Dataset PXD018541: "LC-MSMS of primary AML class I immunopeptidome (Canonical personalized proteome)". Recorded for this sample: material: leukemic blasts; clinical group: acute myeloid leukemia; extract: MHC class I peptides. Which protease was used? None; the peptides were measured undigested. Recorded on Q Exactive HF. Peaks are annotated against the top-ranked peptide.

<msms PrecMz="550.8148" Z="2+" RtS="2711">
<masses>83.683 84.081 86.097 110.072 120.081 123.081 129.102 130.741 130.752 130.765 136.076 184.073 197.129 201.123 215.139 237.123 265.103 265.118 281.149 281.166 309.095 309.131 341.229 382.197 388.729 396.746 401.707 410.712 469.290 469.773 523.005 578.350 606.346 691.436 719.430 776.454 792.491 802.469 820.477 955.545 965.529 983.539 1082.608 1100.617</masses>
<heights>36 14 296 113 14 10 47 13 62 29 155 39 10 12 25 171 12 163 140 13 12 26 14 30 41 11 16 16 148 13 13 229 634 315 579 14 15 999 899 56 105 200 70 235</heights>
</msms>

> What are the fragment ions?
y2 +YV (281.149); y3 +T (382.197); b3 +RLA (341.229); b4 +Q (469.290); b5 +H (606.346); b6 +I (719.430); b7 +T (820.477); b8 +Y (983.539); b7-H2O (802.469); b8-H2O (965.529); a5 (578.350); a6 (691.436); a8 (955.545); parent (1100.617); IT-H2O internal (197.129); IT internal (215.139); TY-CO internal (237.123); TY internal (265.118); imm(L/I) (86.097); imm(H) (110.072); imm(Y) (136.076)

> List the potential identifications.
RLAQHITYV
Posterior probability: 99%